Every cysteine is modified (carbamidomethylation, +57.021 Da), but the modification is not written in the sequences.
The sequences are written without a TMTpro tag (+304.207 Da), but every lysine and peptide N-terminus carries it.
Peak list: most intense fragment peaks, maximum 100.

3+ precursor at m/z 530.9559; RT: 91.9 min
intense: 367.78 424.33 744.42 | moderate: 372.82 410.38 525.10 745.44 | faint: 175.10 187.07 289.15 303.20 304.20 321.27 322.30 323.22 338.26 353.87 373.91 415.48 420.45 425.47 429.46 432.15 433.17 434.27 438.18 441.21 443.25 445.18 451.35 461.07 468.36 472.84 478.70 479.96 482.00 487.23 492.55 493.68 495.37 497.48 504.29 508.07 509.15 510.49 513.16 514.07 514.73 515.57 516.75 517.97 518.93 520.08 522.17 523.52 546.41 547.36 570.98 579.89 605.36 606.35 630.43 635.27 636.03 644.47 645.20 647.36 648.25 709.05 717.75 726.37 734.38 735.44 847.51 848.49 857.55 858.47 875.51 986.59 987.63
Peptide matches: {"YHELPTLEER": 0.99}
Chemical formula: C65[13C]7H112N16[15N]2O22
Theoretical neutral mass: 1589.8374 Da
Explained intensity: 76%
Bond coverage: 9 of 9
From protein: Nectin-2 (NECTIN2, Q92692)
Residues: 454-463
Precursor neutral mass: 1589.846 Da
Residues the ladder does not order: none
Ions assigned:
m/z 303.20: b2^2+
m/z 367.78: b3^2+
m/z 372.82: y6^2+
m/z 424.33: b4^2+
m/z 429.46: y7^2+
m/z 468.36: b1
m/z 472.84: b5^2+
m/z 523.52: b6^2+
m/z 525.10: precursor-18^3+
m/z 546.41: y4
m/z 547.36: y4 iso1
m/z 579.89: b7^2+
m/z 605.36: b2
m/z 606.35: b2 iso1
m/z 644.47: b8^2+
m/z 647.36: y5
m/z 648.25: y5 iso1
m/z 709.05: b9^2+
m/z 734.38: b3
m/z 735.44: b3 iso1
m/z 744.42: y6
m/z 745.44: y6 iso1
m/z 847.51: b4
m/z 848.49: b4 iso1
m/z 857.55: y7
m/z 858.47: y7 iso1

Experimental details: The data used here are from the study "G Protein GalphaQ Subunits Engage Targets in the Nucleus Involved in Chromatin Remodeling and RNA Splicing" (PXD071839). Species of origin: Homo sapiens. Sample details: strain: HEK293A; material: cells; extract: streptavidin pulldown of biotinylated proteins; multiplexed conditions: Galphaq(Q209L)-TurboID, Galphaq(wild type)-TurboID, TurboID-CaaX control. Cleavage enzyme: trypsin. Spectra were recorded on Orbitrap Fusion using CID fragmentation. Expect fragment mass errors of up to 0.5 m/z.